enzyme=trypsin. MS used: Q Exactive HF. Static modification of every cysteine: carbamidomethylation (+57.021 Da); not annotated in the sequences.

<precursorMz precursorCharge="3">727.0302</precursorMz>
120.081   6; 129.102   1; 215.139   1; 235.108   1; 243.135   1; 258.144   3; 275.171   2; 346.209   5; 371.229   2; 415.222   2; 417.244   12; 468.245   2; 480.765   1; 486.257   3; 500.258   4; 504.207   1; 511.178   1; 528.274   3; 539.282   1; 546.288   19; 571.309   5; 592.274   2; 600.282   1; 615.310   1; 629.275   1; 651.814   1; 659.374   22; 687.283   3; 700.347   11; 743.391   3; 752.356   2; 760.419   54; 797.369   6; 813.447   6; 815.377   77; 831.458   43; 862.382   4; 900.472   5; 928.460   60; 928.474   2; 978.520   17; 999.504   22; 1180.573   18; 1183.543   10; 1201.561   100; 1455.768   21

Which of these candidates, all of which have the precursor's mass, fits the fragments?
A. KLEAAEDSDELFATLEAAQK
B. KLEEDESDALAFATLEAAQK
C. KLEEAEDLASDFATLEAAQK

KLEEAEDLASDFATLEAAQK, choice C. Matched b and y ion counts: 10 for A, 11 for B and 17 for C.

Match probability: 0.99
Peaks accounted for: y(2) at 275.171, y(3) at 346.209, y(4) at 417.244, y(5) at 546.288, y(6) at 659.374, y(7) at 760.419, y(8) at 831.458, y(9) at 978.520, y(11) at 1180.573, b(3) at 371.229, b(5) at 571.309, b(6) at 700.347, b(7) at 815.377, b(8) at 928.460, b(9) at 999.504, b(9)^2 at 500.258, b(11) at 1201.561, y(1)-18 at 129.102, y(2)-17 at 258.144, y(5)-18 at 528.274, y(7)-17 at 743.391, y(8)-18 at 813.447, y(9)-18^2 at 480.765, b(7)-18 at 797.369, b(11)-18 at 1183.543, b(11)-18^2 at 592.274, b(14)-17^2 at 752.356, a(8) at 900.472, int(TL) at 215.139, int(LE) at 243.135, int(ATLE) at 415.222, Imm-F at 120.081